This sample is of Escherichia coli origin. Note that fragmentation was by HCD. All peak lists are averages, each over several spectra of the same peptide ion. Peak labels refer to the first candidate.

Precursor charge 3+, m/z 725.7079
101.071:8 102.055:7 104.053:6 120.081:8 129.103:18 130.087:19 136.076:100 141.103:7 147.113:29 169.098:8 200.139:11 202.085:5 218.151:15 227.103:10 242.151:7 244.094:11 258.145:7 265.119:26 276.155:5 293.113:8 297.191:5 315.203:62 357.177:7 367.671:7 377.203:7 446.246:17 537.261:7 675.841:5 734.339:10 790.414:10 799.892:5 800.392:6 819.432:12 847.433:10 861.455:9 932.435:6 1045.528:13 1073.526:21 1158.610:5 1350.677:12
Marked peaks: 147.113 (y1), 218.151 (y2), 315.203 (y3), 446.246 (y4), 790.414 (y8), 861.455 (y9), 242.151 (b3), 734.339 (b7), 847.433 (b8), 1073.526 (b10), 129.103 (y1-H2O), 130.087 (y1-NH3), 200.139 (y2-H2O), 297.191 (y3-H2O), 101.071 (a2), 819.432 (a8), 1045.528 (a10), 141.103 (int. PA-CO), 169.098 (int. PA), 227.103 (int. PE), 265.119 (int. E(na)I), 102.055 (imm E), 104.053 (imm M)
First choice: AGLNEINLPELQAGSSIMPAK with a sodium ion in place of a proton (+21.982 Da); the site is not settled
Estimated confidence: near certain
Species: Escherichia coli